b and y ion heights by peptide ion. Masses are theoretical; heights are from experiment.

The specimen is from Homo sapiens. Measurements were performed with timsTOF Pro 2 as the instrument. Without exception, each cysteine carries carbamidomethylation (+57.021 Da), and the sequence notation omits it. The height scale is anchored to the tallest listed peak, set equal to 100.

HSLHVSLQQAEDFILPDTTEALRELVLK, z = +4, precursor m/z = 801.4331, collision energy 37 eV
338.182 6 b3
451.746 92 b8²⁺
515.775 59 b9²⁺
551.294 37 b10²⁺
574.310 46 b5
615.815 68 b11²⁺
636.880 76 y11²⁺
673.328 49 b12²⁺
742.920 28 y13²⁺
774.426 41 b7
799.462 100 y14²⁺
929.538 51 y16²⁺
987.051 36 y17²⁺
1051.573 33 y18²⁺
1087.091 41 y19²⁺
1151.120 61 y20²⁺
1230.623 5 b11
1272.752 23 y11

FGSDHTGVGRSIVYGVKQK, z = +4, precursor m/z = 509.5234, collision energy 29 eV
275.171 53 y2
323.135 59 b6²⁺
403.266 88 y3
407.156 29 b4
502.335 100 y4
511.306 8 y9²⁺
544.215 45 b5
551.257 45 b11²⁺
559.356 32 y5
607.799 55 b12²⁺
617.867 50 y11²⁺
645.263 20 b6
657.333 46 b13²⁺
667.401 50 y12²⁺
695.912 41 y13²⁺
722.420 97 y6
746.436 83 y14²⁺
801.353 22 b8
814.965 38 y15²⁺
821.488 22 y7
872.479 21 y16²⁺
880.958 35 b17²⁺
934.572 28 y8
1021.604 10 y9
1101.507 13 b11
1313.660 14 b13
1533.745 30 b15

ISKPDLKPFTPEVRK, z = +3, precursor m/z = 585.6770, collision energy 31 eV
303.214 3 y2
314.692 39 y5²⁺
329.218 41 b3
402.282 15 y3
440.269 35 b8²⁺
487.277 85 y8²⁺
531.325 27 y4
541.298 39 b5
607.866 23 y10²⁺
628.378 39 y5
654.382 20 b6
677.374 16 b12²⁺
713.906 100 y12²⁺
729.425 16 y6
777.954 32 y13²⁺
782.477 38 b7
821.470 27 y14²⁺
876.494 14 y7
973.547 38 y8
1026.598 26 b9
1101.641 6 y9
1127.646 26 b10
1608.911 3 b14

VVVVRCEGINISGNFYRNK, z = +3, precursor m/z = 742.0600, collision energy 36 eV
397.281 51 b4
449.730 20 y7²⁺
493.246 100 y8²⁺
506.784 98 b9²⁺
563.805 80 b10²⁺
580.320 64 y4
727.389 44 y5
841.432 60 y6
842.455 30 b7
898.453 38 y7
899.477 38 b8
904.462 26 b16²⁺
963.984 46 y16²⁺
985.485 41 y8
1012.561 30 b9
1013.518 17 y17²⁺
1063.052 41 y18²⁺
1098.569 34 y9
1126.604 32 b10
1212.612 7 y10

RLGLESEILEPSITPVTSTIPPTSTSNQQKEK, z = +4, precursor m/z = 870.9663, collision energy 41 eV
672.841 74 y12²⁺
774.410 60 y6
785.415 96 b7
873.947 75 y16²⁺
898.499 100 b8
972.008 62 y18²⁺
1011.583 44 b9
1140.626 60 b10
1344.675 64 y12

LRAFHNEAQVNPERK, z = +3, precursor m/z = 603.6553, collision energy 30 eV
265.158 6 y4²⁺
270.192 25 b2
303.214 18 y2
313.182 16 b5²⁺
322.180 23 y5²⁺
370.204 62 b6²⁺
432.257 16 y3
434.725 77 b7²⁺
435.743 45 y7²⁺
470.243 83 b8²⁺
471.262 26 y8²⁺
488.298 37 b4
529.309 74 y4
534.273 100 b9²⁺
535.783 42 y9²⁺
583.807 52 b10²⁺
592.805 87 y10²⁺
625.357 19 b5
640.828 24 b11²⁺
643.352 92 y5
661.334 14 y11²⁺
739.400 18 b6
742.421 20 y6
753.876 16 b13²⁺
770.387 34 y13²⁺
831.927 17 b14²⁺
868.442 27 b7
870.479 66 y7
939.480 12 b8
941.516 31 y8
1067.538 10 b9
1070.559 10 y9
1166.607 28 b10
1184.602 17 y10
1280.649 12 b11